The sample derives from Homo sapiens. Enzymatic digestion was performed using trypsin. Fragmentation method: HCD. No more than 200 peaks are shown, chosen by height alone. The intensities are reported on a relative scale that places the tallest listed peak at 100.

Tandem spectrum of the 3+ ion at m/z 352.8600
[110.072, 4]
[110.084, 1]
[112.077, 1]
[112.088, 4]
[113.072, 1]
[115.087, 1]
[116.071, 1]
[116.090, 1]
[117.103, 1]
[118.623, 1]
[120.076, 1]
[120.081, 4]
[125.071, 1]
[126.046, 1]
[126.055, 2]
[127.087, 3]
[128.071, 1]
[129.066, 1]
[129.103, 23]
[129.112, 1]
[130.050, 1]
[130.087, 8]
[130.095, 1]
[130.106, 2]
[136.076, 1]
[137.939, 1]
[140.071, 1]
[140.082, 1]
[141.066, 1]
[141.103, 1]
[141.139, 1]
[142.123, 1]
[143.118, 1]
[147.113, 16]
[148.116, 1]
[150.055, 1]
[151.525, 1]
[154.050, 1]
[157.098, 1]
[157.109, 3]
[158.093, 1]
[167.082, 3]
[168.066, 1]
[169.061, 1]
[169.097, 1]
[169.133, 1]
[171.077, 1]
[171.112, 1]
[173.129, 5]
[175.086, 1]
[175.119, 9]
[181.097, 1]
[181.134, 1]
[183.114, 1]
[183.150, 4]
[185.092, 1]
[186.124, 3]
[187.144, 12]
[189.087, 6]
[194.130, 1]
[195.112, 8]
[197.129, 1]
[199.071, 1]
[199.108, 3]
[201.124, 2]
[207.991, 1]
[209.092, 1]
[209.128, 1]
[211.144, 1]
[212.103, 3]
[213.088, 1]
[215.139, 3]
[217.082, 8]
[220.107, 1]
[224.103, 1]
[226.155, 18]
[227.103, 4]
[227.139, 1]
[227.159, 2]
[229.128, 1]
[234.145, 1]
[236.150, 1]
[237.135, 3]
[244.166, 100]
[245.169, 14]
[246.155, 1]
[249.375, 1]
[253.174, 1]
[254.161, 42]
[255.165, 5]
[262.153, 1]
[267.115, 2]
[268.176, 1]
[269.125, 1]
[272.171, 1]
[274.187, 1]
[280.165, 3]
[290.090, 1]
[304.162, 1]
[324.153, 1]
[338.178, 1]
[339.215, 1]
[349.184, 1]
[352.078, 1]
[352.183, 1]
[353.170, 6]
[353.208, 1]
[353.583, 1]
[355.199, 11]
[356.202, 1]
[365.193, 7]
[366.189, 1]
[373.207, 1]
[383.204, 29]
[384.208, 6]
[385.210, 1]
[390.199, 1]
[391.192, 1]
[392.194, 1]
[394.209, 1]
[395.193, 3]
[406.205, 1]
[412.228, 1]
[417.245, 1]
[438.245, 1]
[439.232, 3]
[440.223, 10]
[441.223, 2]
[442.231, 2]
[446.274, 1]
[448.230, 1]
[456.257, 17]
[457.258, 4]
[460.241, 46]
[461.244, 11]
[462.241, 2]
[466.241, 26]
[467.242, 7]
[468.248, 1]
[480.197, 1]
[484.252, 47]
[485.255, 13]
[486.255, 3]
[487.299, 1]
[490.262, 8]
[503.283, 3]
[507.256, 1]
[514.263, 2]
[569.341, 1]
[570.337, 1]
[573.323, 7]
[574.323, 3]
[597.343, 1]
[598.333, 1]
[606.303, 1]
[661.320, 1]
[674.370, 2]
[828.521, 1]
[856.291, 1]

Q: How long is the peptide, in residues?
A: Number of residues: 9.

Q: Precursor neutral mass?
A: 1055.558 Da [(m/z − 1.00728) × 3].

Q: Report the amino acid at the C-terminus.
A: Lysine [K].

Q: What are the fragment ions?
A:
| m/z | ion |
|---|---|
| 147.113 | y1 |
| 244.166 | y2 |
| 373.207 | y3 |
| 460.241 | y4 |
| 573.323 | y5 |
| 674.370 | y6 |
| 254.161 | b2 |
| 383.204 | b3 |
| 484.252 | b4 |
| 129.103 | y1-H2O |
| 130.087 | y1-NH3 |
| 226.155 | y2-H2O |
| 227.139 | y2-NH3 |
| 355.199 | y3-H2O |
| 442.231 | y4-H2O |
| 236.150 | b2-H2O |
| 237.135 | b2-NH3 |
| 365.193 | b3-H2O |
| 466.241 | b4-H2O |
| 129.112 | a1 |
| 456.257 | a4 |
| 173.129 | IS-CO internal |
| 183.114 | IS-H2O internal |
| 187.144 | TI-CO internal |
| 189.087 | SE-CO internal |
| 197.129 | TI-H2O internal |
| 199.071 | SE-H2O internal |
| 199.108 | PE-CO internal |
| 201.124 | IS internal |
| 209.092 | PE-H2O internal |
| 215.139 | TI internal |
| 217.082 | SE internal |
| 227.103 | PE internal |
| 112.088 | imm. R-NH3 |
| 148.116 | y1 13C |
| 227.159 | y2-H2O 13C |
| 245.169 | y2 13C |
| 255.165 | b2 13C |
| 356.202 | y3-H2O 13C |
| 384.208 | b3 13C |
| 385.210 | b3 13C2 |
| 457.258 | a4 13C |
| 461.244 | y4 13C |
| 467.242 | b4-H2O 13C |
| 468.248 | b4-H2O 13C2 |
| 485.255 | b4 13C |
| 486.255 | b4 13C2 |
| 574.323 | y5 13C |

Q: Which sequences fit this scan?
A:
#1 RPETISEPK (confident)

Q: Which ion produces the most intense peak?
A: m/z 244.166 = y2; the last 2 residues (PK), charge 1+.

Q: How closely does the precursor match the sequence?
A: Calculated m/z: 352.8610; error: -2.8 ppm.

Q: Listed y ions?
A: y1, y2, y3, y4, y5 and y6.

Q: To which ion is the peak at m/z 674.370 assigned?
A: m/z 674.370 is identified as y6, representing the last 6 residues (TISEPK), charge 1+.